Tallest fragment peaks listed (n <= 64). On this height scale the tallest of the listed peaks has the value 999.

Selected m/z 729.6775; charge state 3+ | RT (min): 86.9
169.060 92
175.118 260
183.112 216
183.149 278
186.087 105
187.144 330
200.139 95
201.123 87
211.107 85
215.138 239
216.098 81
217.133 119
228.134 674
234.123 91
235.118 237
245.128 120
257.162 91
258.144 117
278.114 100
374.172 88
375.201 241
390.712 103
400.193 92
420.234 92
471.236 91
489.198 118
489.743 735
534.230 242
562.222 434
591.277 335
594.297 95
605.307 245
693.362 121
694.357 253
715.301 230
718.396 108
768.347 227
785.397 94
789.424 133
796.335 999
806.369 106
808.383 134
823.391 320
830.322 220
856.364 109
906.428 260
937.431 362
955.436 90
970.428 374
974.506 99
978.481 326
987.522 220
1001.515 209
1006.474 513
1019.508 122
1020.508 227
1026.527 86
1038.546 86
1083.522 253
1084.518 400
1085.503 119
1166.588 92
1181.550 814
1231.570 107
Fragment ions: y6 (693.362); y7 +D (808.383); y8 +E (937.431); y9 +F (1084.518); y10 +P (1181.550); y10++ (591.277); b5 (562.222); b7 +PH (796.335); b9 +PI (1006.474); b17++ (970.428); y9-NH3++ (534.230); b3-H2O (278.114); b10-H2O (1085.503); a9 (978.481); int(PFE) (374.172); int(PFED) (489.198)
Likeliest peptide: [Gln->pyro-Glu]-QSPEHPHPIPFEDC[Carbamidomethyl]LTATK (confidence 90%)
Mass error: +0.2 ppm
Intensity explained: 39%
From protein: Alpha/beta hydrolase fold-3 domain-containing protein (MEDL_12315, A0A8S3QRD0)
Order taken from the database: Q1-H5, P6-H7, P8-I9, C14-A17, T18-K19

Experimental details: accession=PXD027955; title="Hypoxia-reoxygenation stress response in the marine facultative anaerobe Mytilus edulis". Sample organism: Mytilus edulis. Experimental condition: material: digestive gland mitochondria; extract: phosphoprotein enrichment; treatment: hypoxia-reoxygenation (10 min anoxia, 15 min reoxygenation). enzyme=trypsin. Which instrument? Q Exactive.